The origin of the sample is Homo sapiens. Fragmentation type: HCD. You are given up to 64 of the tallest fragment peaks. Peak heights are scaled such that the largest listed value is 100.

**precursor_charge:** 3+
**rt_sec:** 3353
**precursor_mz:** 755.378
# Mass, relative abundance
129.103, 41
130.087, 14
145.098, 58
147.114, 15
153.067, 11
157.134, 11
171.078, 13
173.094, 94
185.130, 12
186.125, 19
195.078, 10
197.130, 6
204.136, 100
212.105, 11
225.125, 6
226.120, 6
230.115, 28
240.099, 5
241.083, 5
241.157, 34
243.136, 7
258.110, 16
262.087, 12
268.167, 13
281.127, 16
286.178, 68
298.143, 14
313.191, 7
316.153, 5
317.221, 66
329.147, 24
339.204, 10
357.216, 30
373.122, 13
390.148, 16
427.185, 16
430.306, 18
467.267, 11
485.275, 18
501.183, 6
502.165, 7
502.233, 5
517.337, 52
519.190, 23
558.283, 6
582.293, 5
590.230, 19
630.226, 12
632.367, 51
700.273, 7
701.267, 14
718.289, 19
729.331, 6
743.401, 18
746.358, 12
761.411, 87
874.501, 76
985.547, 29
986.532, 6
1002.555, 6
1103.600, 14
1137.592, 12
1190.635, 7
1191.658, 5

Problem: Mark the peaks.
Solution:
147.114: y1 +K
204.136: y2 +G
317.221: y3 +L
430.306: y4 +L
517.337: y5 +S
632.367: y6 +D
761.411: y7 +E
874.501: y8 +L
1002.555: y9 +Q
1103.600: y10 +T
1190.635: y11 +S
173.094: b2 +TA
286.178: b3 +L
357.216: b4 +A
485.275: b5 +Q
746.358: b7 +NM(ox)
129.103: y1-H2O
130.087: y1-NH3
186.125: y2-H2O
743.401: y7-H2O
268.167: b3-H2O
339.204: b4-H2O
467.267: b5-H2O
582.293: b6-NH3
729.331: b7-NH3
145.098: a2
157.134: int. AL-CO
185.130: int. AL
212.105: int. TQ-H2O
225.125: int. LE-H2O
230.115: int. TQ
240.099: int. QE-H2O
243.136: int. LE
258.110: int. QE
262.087: int. NM(ox)
298.143: int. DSL-H2O
313.191: int. LAQ
316.153: int. DSL
329.147: int. QEA
390.148: int. QNM(ox)
519.190: int. NM(ox)QE

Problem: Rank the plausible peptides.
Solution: TALAQNM(ox)QEASTQLEDSLLGK, 99%